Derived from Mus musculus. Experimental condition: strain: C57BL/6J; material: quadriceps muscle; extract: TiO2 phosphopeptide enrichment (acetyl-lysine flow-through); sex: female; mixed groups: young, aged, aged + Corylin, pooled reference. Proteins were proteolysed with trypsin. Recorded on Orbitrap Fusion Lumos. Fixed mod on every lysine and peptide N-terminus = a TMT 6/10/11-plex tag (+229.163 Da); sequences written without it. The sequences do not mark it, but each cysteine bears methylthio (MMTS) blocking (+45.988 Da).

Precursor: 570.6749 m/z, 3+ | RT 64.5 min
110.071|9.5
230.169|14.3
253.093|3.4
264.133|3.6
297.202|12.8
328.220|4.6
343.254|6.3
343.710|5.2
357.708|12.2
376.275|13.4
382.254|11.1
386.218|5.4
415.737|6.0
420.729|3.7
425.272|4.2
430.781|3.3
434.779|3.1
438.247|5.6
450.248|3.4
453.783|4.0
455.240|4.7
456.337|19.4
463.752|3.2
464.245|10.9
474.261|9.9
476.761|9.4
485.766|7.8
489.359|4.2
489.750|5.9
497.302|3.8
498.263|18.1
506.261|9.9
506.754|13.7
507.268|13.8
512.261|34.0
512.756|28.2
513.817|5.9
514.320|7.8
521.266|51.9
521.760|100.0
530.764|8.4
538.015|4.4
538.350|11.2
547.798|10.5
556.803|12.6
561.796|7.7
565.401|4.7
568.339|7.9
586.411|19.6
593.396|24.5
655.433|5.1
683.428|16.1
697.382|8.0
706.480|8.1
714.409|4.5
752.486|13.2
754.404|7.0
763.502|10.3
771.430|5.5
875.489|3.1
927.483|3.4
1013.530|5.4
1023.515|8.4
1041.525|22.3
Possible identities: {"LLHLGPPS(ph)PLK": "near certain"}
Chemical formula: C72[13C]8H135N16[15N]2O20P
Calculated monoisotopic mass: 1709.0047 Da
Bond coverage: 9 of 10
Organism: Mus musculus
Observed mass: 1709.003 Da
What each peak is: 376.28 (y1), 489.36 (y2), 586.41 (y3), 474.26 (y6++), 343.25 (b1), 456.34 (b2), 593.40 (b3), 297.20 (b3++), 706.48 (b4), 763.50 (b5), 382.25 (b5++), 430.78 (b6++), 655.43 (y4-H3PO4), 328.22 (y4-H3PO4++), 752.49 (y5-H3PO4), 425.27 (y6-H3PO4++), 453.78 (y7-H3PO4++), 513.82 (b8-H3PO4++), 565.40 (a3), 538.02 (precursor-H3PO4+++), 110.07 (Imm-H), 230.17 (tag ion)